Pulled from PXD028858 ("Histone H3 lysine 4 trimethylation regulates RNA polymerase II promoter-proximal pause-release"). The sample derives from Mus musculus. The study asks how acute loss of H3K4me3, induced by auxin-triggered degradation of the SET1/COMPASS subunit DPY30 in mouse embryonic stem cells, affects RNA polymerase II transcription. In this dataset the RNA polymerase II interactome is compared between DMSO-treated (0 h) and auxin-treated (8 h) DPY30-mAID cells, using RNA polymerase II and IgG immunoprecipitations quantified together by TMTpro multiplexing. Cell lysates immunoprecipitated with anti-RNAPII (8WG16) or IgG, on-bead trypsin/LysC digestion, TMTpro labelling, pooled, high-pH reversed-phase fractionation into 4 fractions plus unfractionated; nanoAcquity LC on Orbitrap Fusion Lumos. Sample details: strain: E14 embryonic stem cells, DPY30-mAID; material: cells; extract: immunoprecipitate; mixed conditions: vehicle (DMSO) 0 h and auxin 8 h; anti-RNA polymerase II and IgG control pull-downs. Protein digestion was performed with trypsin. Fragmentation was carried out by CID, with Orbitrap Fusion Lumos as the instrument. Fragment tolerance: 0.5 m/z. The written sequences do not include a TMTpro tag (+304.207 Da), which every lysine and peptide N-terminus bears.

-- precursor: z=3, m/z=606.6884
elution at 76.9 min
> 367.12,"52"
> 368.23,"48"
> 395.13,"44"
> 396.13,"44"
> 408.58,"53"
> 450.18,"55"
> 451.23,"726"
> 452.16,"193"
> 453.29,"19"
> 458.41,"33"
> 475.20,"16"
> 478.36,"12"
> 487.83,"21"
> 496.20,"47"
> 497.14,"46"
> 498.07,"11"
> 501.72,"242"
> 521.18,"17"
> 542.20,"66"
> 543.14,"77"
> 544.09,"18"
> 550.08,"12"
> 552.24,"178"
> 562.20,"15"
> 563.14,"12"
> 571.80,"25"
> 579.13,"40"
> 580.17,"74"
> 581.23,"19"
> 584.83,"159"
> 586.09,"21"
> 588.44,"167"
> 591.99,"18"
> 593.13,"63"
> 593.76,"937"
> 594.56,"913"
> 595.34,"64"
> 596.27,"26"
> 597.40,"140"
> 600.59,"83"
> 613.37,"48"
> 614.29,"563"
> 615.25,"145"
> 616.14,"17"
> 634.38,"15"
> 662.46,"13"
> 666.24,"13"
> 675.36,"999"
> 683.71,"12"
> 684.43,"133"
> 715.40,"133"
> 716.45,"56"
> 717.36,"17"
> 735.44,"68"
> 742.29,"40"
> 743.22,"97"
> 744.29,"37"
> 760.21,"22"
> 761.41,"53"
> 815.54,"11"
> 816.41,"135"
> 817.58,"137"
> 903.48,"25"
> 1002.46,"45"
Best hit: SELTPAVTTYK (99%)
PTMs: only the fixed ones
Chemical formula: C70[13C]14H138N14[15N]4O25
Cleavages seen: 6 of 10
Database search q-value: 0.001
Protein match: Immunoglobulin G-binding protein G (spg, P06654)
Location: 290-300
Observed mass: 1817.043 Da
Cleavage: one end was not made by the enzyme
Fragment annotation:
451.23 → y1
458.41 → y5++
501.72 → b7++
542.20 → y7++
552.24 → b8++
593.76 → b9-H2O++
600.59 → precursor-H2O+++
614.29 → y2
615.25 → y2 isotope
675.36 → b10-H2O++
684.43 → b10++
715.40 → y3
716.45 → y3 isotope
735.44 → b4
816.41 → y4
903.48 → b6
1002.46 → b7